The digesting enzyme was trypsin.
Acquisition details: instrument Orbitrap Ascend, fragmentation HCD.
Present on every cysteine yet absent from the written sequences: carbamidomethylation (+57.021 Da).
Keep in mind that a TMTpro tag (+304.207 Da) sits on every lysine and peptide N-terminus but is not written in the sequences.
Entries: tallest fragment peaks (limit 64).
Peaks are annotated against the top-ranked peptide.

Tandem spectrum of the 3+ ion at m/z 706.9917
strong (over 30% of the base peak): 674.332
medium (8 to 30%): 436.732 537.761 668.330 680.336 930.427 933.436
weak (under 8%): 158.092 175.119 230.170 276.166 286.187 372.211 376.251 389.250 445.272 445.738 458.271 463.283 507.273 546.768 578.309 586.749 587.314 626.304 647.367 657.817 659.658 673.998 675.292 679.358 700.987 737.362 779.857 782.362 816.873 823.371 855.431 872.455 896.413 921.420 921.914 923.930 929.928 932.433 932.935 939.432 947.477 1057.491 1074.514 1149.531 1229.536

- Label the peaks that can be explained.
  - y1 +R, 175.119
- y2 +T, 276.166
- y3 +L, 389.250
- y9^2+, 586.749
- b1 +A, 376.251
- b2 +S, 463.283
- b4 +PS, 647.367
- b7 +QGD, 947.477
- b9 +SD, 1149.531
- b12^2+ +ERE, 782.362
- y1-NH3, 158.092
- y4-H3PO4, 458.271
- y5-H3PO4, 587.314
- y6-H3PO4^2+, 372.211
- y7-H3PO4, 872.455
- y7-H3PO4^2+, 436.732
- y9-H3PO4, 1074.514
- y9-H3PO4^2+, 537.761
- y14-H3PO4^2+, 779.857
- b2-H2O, 445.272
- b13-H3PO4^2+, 816.873
- b15-H3PO4^2+, 923.930
- precursor-H3PO4^3+, 674.332
- precursor-H2O^3+, 700.987

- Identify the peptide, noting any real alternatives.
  {"ASPSQGDSDERES[Phospho]LTR": "almost certain, 99%"}

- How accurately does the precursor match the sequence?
  Calculated m/z 706.9923 implies an error of -0.9 ppm.

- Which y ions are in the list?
  y1, y2, y3 and y9.

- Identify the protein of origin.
  Zinc finger E-box-binding homeobox 1 (ZEB1, P37275), residues 1015 to 1030.

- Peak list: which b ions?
  b1, b2, b4, b7, b9 and b12.